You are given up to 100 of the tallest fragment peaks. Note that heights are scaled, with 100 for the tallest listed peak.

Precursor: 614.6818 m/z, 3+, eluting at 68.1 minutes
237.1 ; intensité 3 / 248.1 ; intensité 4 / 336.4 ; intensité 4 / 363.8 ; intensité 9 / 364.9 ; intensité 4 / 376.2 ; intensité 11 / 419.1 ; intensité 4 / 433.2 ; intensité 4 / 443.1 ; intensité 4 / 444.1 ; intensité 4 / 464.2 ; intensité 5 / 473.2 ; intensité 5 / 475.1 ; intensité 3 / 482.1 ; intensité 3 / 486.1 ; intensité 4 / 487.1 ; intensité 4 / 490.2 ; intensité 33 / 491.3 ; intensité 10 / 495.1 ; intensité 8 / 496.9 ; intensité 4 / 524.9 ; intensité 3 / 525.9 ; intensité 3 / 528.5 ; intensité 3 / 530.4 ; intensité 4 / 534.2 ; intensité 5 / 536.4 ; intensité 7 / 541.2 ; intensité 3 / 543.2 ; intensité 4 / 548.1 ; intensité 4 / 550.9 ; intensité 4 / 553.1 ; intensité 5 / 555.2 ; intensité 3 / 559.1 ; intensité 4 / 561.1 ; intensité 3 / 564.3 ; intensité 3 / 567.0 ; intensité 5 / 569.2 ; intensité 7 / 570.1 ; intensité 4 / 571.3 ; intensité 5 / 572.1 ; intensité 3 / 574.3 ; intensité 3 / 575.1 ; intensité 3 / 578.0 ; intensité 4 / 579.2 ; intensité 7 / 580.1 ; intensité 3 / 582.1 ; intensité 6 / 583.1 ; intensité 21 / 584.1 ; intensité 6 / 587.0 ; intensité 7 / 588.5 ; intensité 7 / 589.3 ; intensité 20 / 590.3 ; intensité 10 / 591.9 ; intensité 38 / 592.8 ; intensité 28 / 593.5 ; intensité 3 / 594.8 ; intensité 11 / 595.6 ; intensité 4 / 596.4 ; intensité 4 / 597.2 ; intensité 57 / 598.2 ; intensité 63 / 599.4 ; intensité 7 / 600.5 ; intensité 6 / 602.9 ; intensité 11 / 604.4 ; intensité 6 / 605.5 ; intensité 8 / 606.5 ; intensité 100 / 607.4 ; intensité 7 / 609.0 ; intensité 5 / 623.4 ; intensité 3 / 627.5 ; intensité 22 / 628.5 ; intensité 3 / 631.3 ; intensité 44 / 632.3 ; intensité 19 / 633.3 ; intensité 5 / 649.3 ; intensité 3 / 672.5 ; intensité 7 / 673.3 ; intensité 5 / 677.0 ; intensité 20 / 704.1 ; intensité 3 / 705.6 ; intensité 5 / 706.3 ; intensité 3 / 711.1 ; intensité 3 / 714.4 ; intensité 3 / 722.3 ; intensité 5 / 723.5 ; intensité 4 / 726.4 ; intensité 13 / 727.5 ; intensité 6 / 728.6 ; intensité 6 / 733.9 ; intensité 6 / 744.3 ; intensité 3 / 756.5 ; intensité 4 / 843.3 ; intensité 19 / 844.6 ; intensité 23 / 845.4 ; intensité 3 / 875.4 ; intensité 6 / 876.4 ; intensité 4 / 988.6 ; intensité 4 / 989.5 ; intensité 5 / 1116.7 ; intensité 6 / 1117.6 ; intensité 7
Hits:
#1 (+229.16)-ASQDPFLQHVNK(+229.16) | 99%
Modified residues: a TMT 6/10/11-plex tag on the N-terminus and a TMT 6/10/11-plex tag on K12
Formula: C77[13C]8H134N20[15N]2O23
Explained intensity: 34%
Bond coverage: 6 of 11
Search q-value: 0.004
Protein's organism: Homo sapiens
Precursor neutral mass: 1841.024 Da
Order not fixed by the main ion series: A1-D4, P5-F6, L7-Q8
Peak assignments: y4^2 363.8, y1 376.2, y2 490.2, y2 iso1 491.3, y3 589.3, y3 iso1 590.3, y8^2 606.5, b9^2 627.5, b4 631.3, b4 iso1 632.3, b10^2 677.0, y4 726.4, y4 iso1 727.5, b6 875.4

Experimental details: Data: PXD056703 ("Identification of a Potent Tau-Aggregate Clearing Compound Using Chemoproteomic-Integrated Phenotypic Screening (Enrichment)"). Species: Homo sapiens. Proteolysis: trypsin. Fragment spectra were generated by CID and measured on Orbitrap Fusion Lumos. Fragment m/z values are accurate only to about 0.5.